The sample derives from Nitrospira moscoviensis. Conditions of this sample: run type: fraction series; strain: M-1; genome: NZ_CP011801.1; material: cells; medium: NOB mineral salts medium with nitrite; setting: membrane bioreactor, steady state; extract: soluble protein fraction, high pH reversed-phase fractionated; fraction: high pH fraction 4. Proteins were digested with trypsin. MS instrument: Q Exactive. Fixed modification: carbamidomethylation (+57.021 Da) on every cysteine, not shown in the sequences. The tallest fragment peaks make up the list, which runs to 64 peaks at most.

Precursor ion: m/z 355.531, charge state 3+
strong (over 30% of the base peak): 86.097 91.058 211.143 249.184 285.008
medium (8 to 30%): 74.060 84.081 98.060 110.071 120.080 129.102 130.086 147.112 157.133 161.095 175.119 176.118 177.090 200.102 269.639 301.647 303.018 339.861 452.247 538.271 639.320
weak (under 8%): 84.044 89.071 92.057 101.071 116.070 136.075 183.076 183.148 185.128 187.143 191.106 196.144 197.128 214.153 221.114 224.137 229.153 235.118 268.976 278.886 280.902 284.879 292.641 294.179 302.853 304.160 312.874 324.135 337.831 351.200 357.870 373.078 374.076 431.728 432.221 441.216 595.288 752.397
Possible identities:
  LAQLTPHER - almost certain
Modifications: none
Chemical formula: C46H77N15O14
Monoisotopic mass: 1063.5774 Da
Cleavages seen: 7 of 8
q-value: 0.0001
Organism: Nitrospira moscoviensis
Precursor neutral mass: 1063.571 Da
Order taken from the database: L1-A2
Fragment assignments: 74.060 (T immonium); 84.044 (E-H2O immonium); 86.097 (L/I immonium); 101.071 (Q immonium); 110.071 (H immonium); 157.133 (a2); 175.119 (y1); 185.128 (b2); 221.114 (y3^2); 269.639 (y4^2); 304.160 (y2); 431.728 (y7-H2O^2); 432.221 (y7-NH3^2); 441.216 (y3); 538.271 (y4); 639.320 (y5); 752.397 (y6)